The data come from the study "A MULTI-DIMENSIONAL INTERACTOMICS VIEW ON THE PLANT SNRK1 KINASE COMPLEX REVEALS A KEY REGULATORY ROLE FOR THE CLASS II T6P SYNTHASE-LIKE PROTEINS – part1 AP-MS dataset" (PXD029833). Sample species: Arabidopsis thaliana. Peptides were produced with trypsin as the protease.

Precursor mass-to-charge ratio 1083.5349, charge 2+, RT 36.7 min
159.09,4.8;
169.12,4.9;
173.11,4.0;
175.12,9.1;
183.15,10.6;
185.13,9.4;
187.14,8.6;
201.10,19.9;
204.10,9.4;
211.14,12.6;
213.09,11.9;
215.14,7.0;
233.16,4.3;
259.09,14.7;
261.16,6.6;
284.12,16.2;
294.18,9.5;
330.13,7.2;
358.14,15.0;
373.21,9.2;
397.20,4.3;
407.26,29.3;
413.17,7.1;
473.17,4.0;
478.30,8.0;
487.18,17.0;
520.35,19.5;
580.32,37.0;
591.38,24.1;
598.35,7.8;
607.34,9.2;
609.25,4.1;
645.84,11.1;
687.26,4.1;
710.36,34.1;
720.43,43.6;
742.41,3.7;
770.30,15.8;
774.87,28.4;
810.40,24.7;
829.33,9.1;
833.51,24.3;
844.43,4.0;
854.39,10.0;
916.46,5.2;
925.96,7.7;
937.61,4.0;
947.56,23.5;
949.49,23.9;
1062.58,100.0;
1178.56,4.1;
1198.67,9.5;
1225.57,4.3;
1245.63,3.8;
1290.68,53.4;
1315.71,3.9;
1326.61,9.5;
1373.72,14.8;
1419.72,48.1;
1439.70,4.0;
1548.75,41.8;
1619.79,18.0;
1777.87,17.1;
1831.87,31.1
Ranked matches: {"IPPVLAELNDPMEEAETIAN": "probable", "PIPVLAELNDPMEEAETIAN": "outside chance"}
These differ by one swap of neighbours.
Mods: none
Elemental formula: C94H152N22O34S
Theoretical neutral mass: 2165.0562 Da
Error: -0.4 ppm
Precursor neutral mass: 2165.055 Da
Specificity: one end was not made by the enzyme
Residues whose order the peaks leave open: I1-P2, P3-V4, P11-M12, E16-I18, A19-N20
Assigned peaks, assuming the first:
mz,ion
183.15,a2
185.13,internal-LA
187.14,internal-TI-CO
204.10,y2
211.14,b2
213.09,internal-DP
215.14,internal-TI
259.09,internal-EE
294.18,internal-PPV
330.13,internal-EEA
358.14,internal-PME
407.26,b4
473.17,internal-DPME
478.30,internal-PPVLA
487.18,internal-PMEE
520.35,b5
591.38,b6
607.34,internal-PPVLAE
687.26,internal-PMEEAE
720.43,b7
833.51,b8
947.56,b9
1062.58,b10
1290.68,b12
1419.72,b13
1548.75,b14
1619.79,b15
1831.87,b17-H2O